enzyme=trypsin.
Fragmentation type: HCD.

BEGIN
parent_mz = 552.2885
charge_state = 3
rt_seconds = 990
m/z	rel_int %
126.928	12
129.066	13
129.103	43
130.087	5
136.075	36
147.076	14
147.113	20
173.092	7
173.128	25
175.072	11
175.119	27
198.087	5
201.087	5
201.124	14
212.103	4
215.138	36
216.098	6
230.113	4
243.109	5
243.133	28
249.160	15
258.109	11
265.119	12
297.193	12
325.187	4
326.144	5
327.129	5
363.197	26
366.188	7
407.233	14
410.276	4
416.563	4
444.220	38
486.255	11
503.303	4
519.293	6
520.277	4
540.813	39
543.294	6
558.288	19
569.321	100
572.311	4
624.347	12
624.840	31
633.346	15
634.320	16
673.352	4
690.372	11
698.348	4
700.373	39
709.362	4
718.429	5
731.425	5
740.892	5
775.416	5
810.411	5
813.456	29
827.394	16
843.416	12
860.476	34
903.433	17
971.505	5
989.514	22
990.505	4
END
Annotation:
175.119 → y1 +R
444.220 → y4 +PGD
572.311 → y5 +K
700.373 → y7 +GA
813.456 → y8 +L
407.233 → y8++
540.813 → y11++ +PGI
569.321 → y12++ +G
633.346 → y13++ +Q
690.372 → y14++ +N
740.892 → y15++ +T
175.072 → b2 +SS
624.347 → y13-H2O++
624.840 → y13-NH3++
775.416 → y16-H2O++
258.109 → b3-H2O
147.076 → a2
129.066 → int. GA
198.087 → int. TN-H2O
212.103 → int. GPG
216.098 → int. TN
243.109 → int. NQ
297.193 → int. AKP
325.187 → int. GPGI
Candidates:
  SSTNQGPGILGAKPGDR (0.99)
Chemical formula: C68H115N23O25 | Calculated mass: 1653.8434 Da | Explained intensity: 47% | Neutral mass: 1653.844 Da